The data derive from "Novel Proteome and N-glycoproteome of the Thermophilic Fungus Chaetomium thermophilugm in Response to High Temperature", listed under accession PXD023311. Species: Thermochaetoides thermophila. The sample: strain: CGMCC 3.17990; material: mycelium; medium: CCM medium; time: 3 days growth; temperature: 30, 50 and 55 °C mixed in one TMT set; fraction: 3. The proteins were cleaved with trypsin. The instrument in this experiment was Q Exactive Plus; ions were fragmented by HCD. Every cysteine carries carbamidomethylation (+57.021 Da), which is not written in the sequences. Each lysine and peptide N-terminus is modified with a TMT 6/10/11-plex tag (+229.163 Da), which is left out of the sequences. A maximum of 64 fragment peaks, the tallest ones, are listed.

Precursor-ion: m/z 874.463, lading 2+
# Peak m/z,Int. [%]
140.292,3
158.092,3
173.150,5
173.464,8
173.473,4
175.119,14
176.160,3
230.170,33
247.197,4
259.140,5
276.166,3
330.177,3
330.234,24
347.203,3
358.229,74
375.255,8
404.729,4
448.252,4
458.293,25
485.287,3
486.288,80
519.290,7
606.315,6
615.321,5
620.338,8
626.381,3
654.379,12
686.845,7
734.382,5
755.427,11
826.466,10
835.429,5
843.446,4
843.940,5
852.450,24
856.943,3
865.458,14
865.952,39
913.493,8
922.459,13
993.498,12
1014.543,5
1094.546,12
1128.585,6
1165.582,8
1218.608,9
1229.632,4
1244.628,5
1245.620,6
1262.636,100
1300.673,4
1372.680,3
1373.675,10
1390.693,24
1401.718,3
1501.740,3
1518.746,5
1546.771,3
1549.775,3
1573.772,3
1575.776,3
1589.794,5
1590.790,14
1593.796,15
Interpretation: QQPATASTNTATATR
Posterior probability: 0.99
Next best: none found
Chemical formula: C68[13C]4H123N22[15N]O27 | Bond coverage: 14 of 14 | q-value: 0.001 | Neutral mass: 1746.911 Da
What each peak is: 175.12 [y1], 276.17 [y2], 347.20 [y3], 448.25 [y4], 519.29 [y5], 620.34 [y6], 734.38 [y7], 835.43 [y8], 922.46 [y9], 993.50 [y10], 1094.55 [y11], 1165.58 [y12], 1262.64 [y13], 1390.69 [y14], 358.23 [b1], 486.29 [b2], 654.38 [b4], 755.43 [b5], 826.47 [b6], 913.49 [b7], 1014.54 [b8], 1128.59 [b9], 1229.63 [b10], 1300.67 [b11], 1401.72 [b12], 158.09 [y1-NH3], 259.14 [y2-NH3], 330.18 [y3-NH3], 1244.63 [y13-H2O], 1372.68 [y14-H2O], 1373.68 [y14-NH3], 686.85 [y14-H2O^2+], 330.23 [a1], 458.29 [a2], 626.38 [a4], 865.46 [parent-H2O^2+], 865.95 [parent-NH3^2+], 230.17 [whole tag], 1245.62 [y13-H2O isotope]